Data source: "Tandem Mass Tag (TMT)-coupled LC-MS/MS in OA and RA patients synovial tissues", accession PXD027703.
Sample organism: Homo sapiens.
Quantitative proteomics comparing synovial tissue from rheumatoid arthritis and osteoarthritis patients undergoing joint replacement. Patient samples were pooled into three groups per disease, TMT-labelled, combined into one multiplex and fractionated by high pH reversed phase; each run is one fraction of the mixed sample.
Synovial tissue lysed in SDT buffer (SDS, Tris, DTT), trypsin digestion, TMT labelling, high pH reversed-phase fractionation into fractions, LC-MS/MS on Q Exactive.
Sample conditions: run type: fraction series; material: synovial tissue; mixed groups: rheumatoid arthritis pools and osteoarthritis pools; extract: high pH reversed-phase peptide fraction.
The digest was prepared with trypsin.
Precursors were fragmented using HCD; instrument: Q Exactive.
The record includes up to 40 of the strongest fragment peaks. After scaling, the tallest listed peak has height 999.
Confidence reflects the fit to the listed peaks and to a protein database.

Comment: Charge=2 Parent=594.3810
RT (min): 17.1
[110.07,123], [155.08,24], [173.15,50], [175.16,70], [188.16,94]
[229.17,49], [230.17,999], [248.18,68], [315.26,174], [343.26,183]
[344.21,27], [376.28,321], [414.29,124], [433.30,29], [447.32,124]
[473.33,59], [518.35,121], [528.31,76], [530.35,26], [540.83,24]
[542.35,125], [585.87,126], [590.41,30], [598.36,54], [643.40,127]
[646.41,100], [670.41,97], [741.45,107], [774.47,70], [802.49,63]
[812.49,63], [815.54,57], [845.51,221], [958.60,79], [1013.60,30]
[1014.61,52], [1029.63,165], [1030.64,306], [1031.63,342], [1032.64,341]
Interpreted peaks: {"intact tag": 230.17, "a1": 315.26, "b1": 343.26, "y1": 376.28, "b2": 414.29, "y2": 447.32, "y3": 518.35, "b3": 542.35, "precursor-NH3++": 585.87, "y4": 646.41, "b4": 670.41, "b5": 741.45, "y5": 774.47, "b6": 812.49, "y6": 845.51}
Candidate peptides:
#1 [TMT6plex]-IAQQAAK[TMT6plex] (toss-up)
#2 [TMT6plex]-LAQQAAK[TMT6plex] (toss-up)
The I/L forms fit the peaks equally well.